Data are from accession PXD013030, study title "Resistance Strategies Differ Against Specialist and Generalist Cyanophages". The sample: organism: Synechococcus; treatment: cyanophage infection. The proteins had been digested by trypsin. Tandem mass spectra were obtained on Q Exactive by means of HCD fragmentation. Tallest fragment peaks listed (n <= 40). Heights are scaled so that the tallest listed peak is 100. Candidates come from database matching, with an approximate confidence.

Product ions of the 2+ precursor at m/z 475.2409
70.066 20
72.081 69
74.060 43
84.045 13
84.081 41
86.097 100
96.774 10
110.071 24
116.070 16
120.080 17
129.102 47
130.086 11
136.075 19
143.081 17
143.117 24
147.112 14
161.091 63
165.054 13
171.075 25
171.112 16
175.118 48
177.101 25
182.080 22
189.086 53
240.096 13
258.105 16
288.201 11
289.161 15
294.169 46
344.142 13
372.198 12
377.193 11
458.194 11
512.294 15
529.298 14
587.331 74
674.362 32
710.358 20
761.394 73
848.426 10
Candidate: TSSSPLAMR (99%)
Mods: none
Chemical formula: C38H68N12O14S
Intensity explained: 55%
Bonds covered: 6 of 8
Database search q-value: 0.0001
Precursor neutral mass: 948.467 Da
Matched peaks:
70.066	P immonium
74.060	a1
86.097	L/I immonium
161.091	a2
171.075	b2-H2O
175.118	y1
189.086	b2
258.105	b3-H2O
294.169	y5^2+
372.198	y7-H2O^2+
377.193	y3
587.331	y5
674.362	y6
761.394	y7
848.426	y8